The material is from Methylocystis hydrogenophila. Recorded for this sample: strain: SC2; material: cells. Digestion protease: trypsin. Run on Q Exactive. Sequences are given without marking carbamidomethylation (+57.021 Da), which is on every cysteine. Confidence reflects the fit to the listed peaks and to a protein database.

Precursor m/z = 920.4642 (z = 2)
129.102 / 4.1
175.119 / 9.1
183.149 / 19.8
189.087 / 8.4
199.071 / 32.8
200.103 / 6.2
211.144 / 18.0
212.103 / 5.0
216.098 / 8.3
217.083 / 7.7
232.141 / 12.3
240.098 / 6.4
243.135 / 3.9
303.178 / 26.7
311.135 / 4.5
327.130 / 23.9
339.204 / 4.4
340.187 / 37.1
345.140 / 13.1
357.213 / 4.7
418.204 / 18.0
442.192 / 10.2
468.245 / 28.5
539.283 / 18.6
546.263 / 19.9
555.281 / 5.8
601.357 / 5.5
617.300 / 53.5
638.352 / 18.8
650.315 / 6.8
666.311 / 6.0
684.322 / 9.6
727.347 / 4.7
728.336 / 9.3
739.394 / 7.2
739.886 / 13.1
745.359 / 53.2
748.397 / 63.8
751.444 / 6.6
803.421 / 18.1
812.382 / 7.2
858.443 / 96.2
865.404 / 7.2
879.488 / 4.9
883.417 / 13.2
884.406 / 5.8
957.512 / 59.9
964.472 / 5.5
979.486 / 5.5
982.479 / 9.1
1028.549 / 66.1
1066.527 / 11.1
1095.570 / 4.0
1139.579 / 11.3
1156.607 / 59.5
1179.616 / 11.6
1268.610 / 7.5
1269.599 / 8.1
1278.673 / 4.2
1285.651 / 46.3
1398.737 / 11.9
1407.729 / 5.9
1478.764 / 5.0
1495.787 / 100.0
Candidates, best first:
1) DTQPLEQAVLQAQDAGR | secure
Mods: none | Calculated monoisotopic mass: 1838.9123 Da | Share of listed intensity explained: 90% | Cleavages seen: 15 of 16 | Residues the ladder does not order: D1-T2
Explained peaks: 175.119 y1, 183.149 int(PL-CO), 189.087 a2, 199.071 b2-H2O, 200.103 int(QA), 211.144 int(PL), 217.083 b2, 232.141 y2, 243.135 int(LE), 303.178 y3, 327.130 b3-H2O, 339.204 int(QPL), 340.187 int(PLE), 345.140 b3, 418.204 y4, 442.192 b4, 468.245 int(QPLE), 539.283 int(PLEQA), 546.263 y5, 555.281 b5, 617.300 y6, 638.352 int(PLEQAV), 666.311 b6-H2O, 684.322 b6, 727.347 y7-H2O, 728.336 y7-NH3, 739.394 y14-H2O^2+, 739.886 y14-NH3^2+, 745.359 y7, 748.397 y14^2+, 803.421 y15-H2O^2+, 812.382 b7, 858.443 y8, 865.404 b8-H2O, 883.417 b8, 957.512 y9, 964.472 b9-H2O, 982.479 b9, 1028.549 y10, 1095.570 b10, 1139.579 y11-NH3, 1156.607 y11, 1285.651 y12, 1398.737 y13, 1478.764 y14-NH3, 1495.787 y14